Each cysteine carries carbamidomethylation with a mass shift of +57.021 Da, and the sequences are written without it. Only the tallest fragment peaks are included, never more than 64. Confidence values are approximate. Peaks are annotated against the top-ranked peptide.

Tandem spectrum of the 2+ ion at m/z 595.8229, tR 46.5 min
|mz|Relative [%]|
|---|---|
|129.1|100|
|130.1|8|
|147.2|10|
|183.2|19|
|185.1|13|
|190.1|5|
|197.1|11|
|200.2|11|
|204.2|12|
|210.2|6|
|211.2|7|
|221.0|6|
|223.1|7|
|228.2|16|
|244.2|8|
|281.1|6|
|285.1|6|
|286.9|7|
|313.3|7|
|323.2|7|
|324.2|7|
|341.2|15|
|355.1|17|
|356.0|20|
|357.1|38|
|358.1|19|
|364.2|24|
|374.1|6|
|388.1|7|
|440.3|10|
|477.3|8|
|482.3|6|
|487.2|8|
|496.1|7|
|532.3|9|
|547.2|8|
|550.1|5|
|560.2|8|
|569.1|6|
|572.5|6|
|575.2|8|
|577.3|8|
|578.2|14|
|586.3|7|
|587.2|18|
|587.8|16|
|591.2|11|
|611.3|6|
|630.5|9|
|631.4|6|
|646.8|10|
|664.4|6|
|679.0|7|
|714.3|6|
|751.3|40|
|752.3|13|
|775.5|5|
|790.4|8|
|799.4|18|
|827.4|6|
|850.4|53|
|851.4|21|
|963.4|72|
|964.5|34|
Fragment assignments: 147.2 [y1 +K], 204.2 [y2 +G], 364.2 [y3 +C], 477.3 [y4 +L], 591.2 [y5 +N], 751.3 [y6 +C], 850.4 [y7 +V], 963.4 [y8 +I], 482.3 [y8++], 532.3 [y9++ +V], 228.2 [b2 +KV], 341.2 [b3 +I], 440.3 [b4 +V], 714.3 [b6 +CN], 827.4 [b7 +L], 129.1 [y1-H2O], 210.2 [b2-H2O], 211.2 [b2-NH3], 323.2 [b3-H2O], 200.2 [a2], 313.3 [a3], 799.4 [a7], 752.3 [y6 iso1], 851.4 [y7 iso1], 964.5 [y8 iso1]
Possible peptides:
1. KVIVCNLCGK: 99%
Modifications: only the fixed ones; Calculated monoisotopic mass: 1189.6311 Da; Error: +0.1 ppm; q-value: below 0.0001; Taxon: Mus musculus; Neutral mass: 1189.631 Da

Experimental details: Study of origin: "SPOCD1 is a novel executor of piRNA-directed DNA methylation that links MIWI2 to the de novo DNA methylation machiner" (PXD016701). Biological source: Mus musculus. The sample: material: foetal testis; time: embryonic day 16.5; genotype: wild type; treatment: benzonase; extract: anti-HA immunoprecipitation. enzyme=trypsin. Fragmentation was carried out by HCD, with Orbitrap Fusion Lumos as the instrument. Fragments were measured at unit resolution, so match them within 0.5 m/z.